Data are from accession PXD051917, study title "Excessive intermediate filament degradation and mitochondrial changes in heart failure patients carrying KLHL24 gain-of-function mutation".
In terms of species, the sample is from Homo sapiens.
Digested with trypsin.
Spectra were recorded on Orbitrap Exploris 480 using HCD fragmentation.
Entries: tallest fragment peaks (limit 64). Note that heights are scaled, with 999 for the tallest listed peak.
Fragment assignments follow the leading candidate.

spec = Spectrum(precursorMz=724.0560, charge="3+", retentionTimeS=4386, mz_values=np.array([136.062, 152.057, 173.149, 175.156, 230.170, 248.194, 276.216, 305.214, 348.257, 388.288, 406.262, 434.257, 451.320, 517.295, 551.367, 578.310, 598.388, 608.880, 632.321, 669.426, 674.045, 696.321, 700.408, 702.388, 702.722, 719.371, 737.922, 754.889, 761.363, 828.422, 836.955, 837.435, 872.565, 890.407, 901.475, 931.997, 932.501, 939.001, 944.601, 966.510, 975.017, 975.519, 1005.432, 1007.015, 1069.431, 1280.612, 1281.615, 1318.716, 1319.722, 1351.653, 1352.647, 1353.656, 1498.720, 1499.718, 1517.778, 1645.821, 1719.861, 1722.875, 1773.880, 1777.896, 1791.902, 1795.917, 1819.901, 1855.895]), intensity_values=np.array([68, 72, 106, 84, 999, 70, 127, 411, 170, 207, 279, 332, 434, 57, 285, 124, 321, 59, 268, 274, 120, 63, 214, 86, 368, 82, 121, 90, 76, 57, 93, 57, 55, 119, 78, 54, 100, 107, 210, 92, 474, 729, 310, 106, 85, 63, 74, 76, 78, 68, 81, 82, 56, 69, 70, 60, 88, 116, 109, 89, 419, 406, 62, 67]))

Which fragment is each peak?
451.320 y1, 598.388 y2, 669.426 y3, 551.367 y4^2+, 608.880 y5^2+, 737.922 y7^2+, 434.257 b1, 696.321 b3, 1069.431 b6, 517.295 b2-CH4SO, 632.321 b3-CH4SO, 761.363 b4-CH4SO, 890.407 b5-CH4SO, 1005.432 b6-CH4SO, 406.262 a1, 702.722 precursor-CH4SO^3+, 305.214 whole tag

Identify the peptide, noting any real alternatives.
[TMTpro]-EM[Oxidation]DEEDK[TMTpro]AFK[TMTpro] (99%)